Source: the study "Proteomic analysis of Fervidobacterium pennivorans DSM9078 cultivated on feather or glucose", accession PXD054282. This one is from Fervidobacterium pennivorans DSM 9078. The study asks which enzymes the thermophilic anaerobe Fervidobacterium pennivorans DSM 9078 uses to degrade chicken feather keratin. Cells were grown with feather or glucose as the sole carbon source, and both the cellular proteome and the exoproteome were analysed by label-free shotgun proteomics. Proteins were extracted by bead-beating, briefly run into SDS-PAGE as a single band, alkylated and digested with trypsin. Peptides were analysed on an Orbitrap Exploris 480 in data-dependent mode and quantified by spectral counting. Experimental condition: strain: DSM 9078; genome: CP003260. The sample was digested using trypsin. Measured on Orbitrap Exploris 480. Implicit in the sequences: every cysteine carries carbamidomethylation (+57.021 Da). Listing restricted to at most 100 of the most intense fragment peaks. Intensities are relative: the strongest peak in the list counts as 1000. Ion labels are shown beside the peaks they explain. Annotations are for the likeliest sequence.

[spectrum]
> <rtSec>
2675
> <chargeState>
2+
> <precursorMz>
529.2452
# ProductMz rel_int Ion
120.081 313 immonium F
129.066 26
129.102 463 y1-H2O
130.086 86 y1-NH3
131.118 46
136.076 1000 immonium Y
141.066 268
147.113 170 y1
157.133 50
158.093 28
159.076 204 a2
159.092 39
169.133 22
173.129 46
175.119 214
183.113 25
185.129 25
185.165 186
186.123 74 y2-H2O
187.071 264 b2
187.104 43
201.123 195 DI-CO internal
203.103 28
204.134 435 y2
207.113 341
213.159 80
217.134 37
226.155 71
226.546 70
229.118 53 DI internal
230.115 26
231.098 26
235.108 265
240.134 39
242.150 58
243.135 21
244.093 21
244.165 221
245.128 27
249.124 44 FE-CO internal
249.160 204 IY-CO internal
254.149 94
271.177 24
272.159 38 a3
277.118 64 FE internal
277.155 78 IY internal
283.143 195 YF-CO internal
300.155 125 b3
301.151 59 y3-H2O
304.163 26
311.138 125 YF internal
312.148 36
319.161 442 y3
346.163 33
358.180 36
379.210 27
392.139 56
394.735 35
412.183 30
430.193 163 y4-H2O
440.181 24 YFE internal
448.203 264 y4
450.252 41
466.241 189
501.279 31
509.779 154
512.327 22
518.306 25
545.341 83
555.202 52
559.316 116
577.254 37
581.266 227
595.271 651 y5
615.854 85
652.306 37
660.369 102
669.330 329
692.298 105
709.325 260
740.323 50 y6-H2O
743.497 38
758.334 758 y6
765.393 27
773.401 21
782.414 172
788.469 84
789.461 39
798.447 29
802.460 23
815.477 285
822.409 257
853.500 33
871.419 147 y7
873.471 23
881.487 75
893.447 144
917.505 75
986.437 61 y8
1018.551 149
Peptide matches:
1. ADIYFEDGK	0.99
Modifications: none
Share of listed intensity explained: 52%
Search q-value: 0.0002
Source protein: 5'-nucleotidase/2',3'-cyclic phosphodiesterase-like hydrolase (Ferpe_0915, H9UBY3)
Further peaks fit a co-eluting peptide: YALQDSGFR [z=2] - y1 175.119, b2 235.108, y3 379.210, y4 466.241, y5 581.266, y6 709.325, y7 822.409, y8 893.447